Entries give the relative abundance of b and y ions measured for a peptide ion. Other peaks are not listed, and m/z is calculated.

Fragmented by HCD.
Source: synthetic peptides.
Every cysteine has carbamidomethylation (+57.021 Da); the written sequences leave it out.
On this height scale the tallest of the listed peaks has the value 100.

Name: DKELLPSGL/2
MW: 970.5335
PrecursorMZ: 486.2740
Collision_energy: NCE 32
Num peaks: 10
132.102 36 y1
189.123 33 y2
244.129 14 b2
276.155 22 y3
373.208 100 y4
486.256 30 b4
599.340 44 b5
696.393 3 b6
783.425 4 b7
840.446 5 b8

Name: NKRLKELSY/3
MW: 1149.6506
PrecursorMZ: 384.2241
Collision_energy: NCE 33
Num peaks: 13
182.081 100 y1
200.127 1 b3++
269.113 20 y2
320.716 9 b5++
385.238 16 b6++
399.246 10 b3
441.780 15 b7++
454.764 3 y7++
485.296 17 b8++
512.330 10 b4
518.811 5 y8++
640.425 15 b5
769.468 11 b6

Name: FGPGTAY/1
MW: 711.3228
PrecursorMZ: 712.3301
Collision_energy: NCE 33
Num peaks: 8
182.081 21 y1
205.097 8 b2
302.150 21 b3
359.171 7 b4
411.187 5 y4
508.240 100 y5
531.256 4 b6
565.262 6 y6

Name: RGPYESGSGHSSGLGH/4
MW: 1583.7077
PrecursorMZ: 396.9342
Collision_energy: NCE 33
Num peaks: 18
156.077 94 y1
213.098 42 y2
214.130 100 b2
311.183 20 b3
326.182 4 y3
347.667 16 y7++
376.178 8 y8++
383.204 11 y4
419.694 11 y9++
448.204 19 y10++
470.236 13 y5
474.246 80 b4
491.720 20 y11++
556.242 2 y12++
557.268 24 y6
603.289 23 b5
694.327 4 y7
751.348 2 y8

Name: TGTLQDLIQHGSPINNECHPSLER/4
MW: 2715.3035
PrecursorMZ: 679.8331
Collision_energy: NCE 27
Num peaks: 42
159.076 24 b2
175.119 6 y1
260.124 36 b3
301.169 3 y5++
304.162 1 y2
369.698 5 y6++
373.208 6 b4
449.714 8 y7++
489.233 6 y12+++
501.267 3 b5
504.278 1 y4
514.235 1 y8++
571.256 3 y9++
582.937 10 y15+++
601.330 33 y5
616.294 2 b6
625.624 5 y16+++
626.320 3 b12++
628.278 9 y10++
663.318 21 y17+++
684.820 2 y11++
701.013 18 y18+++
729.378 2 b7
733.346 34 y12++
738.389 7 y6
739.355 69 y19+++
776.862 9 y13++
782.042 100 y20+++
805.373 25 y14++
819.736 63 y21+++
848.071 8 b23+++
853.419 23 y22+++
872.426 16 y23+++
873.902 21 y15++
898.420 6 y7
937.932 7 y16++
994.474 3 y17++
1027.463 2 y8
1051.016 2 y18++
1108.529 2 y19++
1141.505 1 y9
1255.548 2 y10

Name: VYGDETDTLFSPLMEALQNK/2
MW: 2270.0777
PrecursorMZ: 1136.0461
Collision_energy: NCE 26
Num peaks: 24
147.113 2 y1
261.156 16 y2
263.139 4 b2
389.214 15 y3
435.187 7 b4
502.298 18 y4
564.230 11 b5
573.336 23 y5
665.278 7 b6
702.378 20 y6
780.305 19 b7
833.419 15 y7
881.352 12 b8
946.503 3 y8
994.436 30 b9
1043.555 89 y9
1086.512 3 y19++
1130.587 100 y10
1141.505 21 b10
1228.537 13 b11
1277.656 81 y11
1390.740 22 y12
1491.788 9 y13
1606.815 7 y14

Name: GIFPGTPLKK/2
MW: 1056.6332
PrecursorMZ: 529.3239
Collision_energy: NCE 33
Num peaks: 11
147.113 7 y1
171.113 19 b2
275.208 5 y2
318.181 6 b3
370.737 67 y7++
444.271 30 y8++
485.345 22 y4
586.392 4 y5
643.414 19 y6
740.466 100 y7
887.535 14 y8

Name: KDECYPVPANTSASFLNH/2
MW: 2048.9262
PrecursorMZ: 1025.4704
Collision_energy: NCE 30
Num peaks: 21
156.077 50 y1
244.129 10 b2
270.120 37 y2
373.172 7 b3
383.204 13 y3
530.272 10 y4
533.202 10 b4
617.304 10 y5
688.341 10 y6
696.266 57 b5
775.373 7 y7
793.319 7 b6
876.421 10 y8
892.387 83 b7
990.464 13 y9
1060.477 10 b9
1061.501 7 y10
1158.554 100 y11
1174.520 3 b10
1354.675 33 y13
1517.738 3 y14

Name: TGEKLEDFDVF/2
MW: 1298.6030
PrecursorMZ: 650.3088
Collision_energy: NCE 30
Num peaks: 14
159.076 8 b2
166.086 47 y1
265.155 13 y2
288.119 2 b3
387.187 3 b7++
416.214 5 b4
460.722 3 b8++
518.235 33 b9++
529.298 11 b5
658.341 14 b6
773.368 25 b7
920.436 11 b8
1035.463 100 b9
1134.531 12 b10

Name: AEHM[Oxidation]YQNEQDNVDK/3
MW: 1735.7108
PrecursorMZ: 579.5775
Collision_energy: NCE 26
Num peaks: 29
147.113 14 y1
201.087 6 b2
262.140 41 y2
324.626 5 b5++
338.146 6 b3
359.672 8 y6++
361.208 11 y3
388.655 34 b6++
424.193 5 y7++
445.677 29 b7++
475.251 27 y4
481.215 8 y8++
485.181 16 b4
510.198 59 b8++
545.244 2 y9++
574.227 41 b9++
590.278 95 y5
631.741 4 b10++
648.245 29 b5
688.762 4 b11++
718.337 100 y6
738.296 6 b12++
768.823 4 y12++
776.303 44 b6
795.810 2 b13++
847.379 42 y7
890.346 22 b7
961.422 48 y8
1019.389 11 b8

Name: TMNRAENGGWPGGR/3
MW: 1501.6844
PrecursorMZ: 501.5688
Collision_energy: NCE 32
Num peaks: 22
175.119 10 y1
193.611 33 y4++
232.140 2 y2
233.095 3 b2
289.162 19 y3
352.163 2 b6++
386.215 100 y4
503.239 3 b4
559.246 3 b10++
572.294 9 y5
574.277 4 b5
629.315 9 y6
635.805 35 y12++
686.337 6 y7
701.326 10 y13++
703.319 9 b6
800.380 4 y8
817.362 5 b7
874.384 4 b8
929.422 2 y9
931.405 37 b9
1117.484 6 b10

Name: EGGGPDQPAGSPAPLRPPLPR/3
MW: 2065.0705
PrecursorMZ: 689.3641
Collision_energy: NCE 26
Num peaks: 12
398.167 2 b5
473.303 1 y8++
557.348 7 y10++
579.361 1 y5
600.864 2 y11++
629.375 8 y12++
641.253 3 b7
664.893 5 y13++
713.420 100 y14++
777.449 8 y15++
834.963 3 y16++
883.489 5 y17++